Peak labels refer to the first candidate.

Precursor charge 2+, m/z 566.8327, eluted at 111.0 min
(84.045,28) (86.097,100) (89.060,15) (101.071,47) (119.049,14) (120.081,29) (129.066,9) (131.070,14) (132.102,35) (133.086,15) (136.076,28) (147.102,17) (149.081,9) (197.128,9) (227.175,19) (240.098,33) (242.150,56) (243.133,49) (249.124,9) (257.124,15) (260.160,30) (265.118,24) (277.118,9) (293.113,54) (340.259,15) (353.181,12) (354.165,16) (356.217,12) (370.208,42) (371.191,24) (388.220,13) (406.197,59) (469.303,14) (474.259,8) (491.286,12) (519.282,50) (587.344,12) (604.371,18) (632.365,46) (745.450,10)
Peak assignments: 132.102 is y(1) +L; 260.160 is y(2) +Q; 388.220 is y(3) +Q; 293.113 is b(2) +YE; 406.197 is b(3) +L; 519.282 is b(4) +L; 632.365 is b(5) +L; 745.450 is b(6) +I; 242.150 is y(2)-H2O; 243.133 is y(2)-NH3; 370.208 is y(3)-H2O; 371.191 is y(3)-NH3; 265.118 is a(2); 491.286 is a(4); 604.371 is a(5); 227.175 is int LL; 257.124 is int QQ; 340.259 is int LLL; 356.217 is int ELL; 469.303 is int ELLL; 84.045 is immonium E-H2O; 86.097 is immonium L/I; 101.071 is immonium Q; 136.076 is immonium Y
Possible peptides:
  YELLLIQQL (prob. 0.99)
Calculated monoisotopic mass: 1131.6540 Da
Mass error: -2.7 ppm
Matched intensity: 78%
Backbone bonds with an ion: 7 of 8
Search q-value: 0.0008
Protein: Cyclin-H (CCNH, P51946)
Protein positions: 146-154
Residues whose order the peaks leave open: Y1-E2

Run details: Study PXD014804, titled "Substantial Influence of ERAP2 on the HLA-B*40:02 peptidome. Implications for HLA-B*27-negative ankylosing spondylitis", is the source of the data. The sample comes from Homo sapiens. Conditions of this sample: strain: HMy2.C1R transfected with HLA-B*40:02; material: B lymphoblastoid cells; extract: HLA class I-bound peptides (W6/32 immunoaffinity, acid elution). The peptides were measured without protease digestion. Tandem mass spectra were obtained on Q Exactive by means of HCD fragmentation.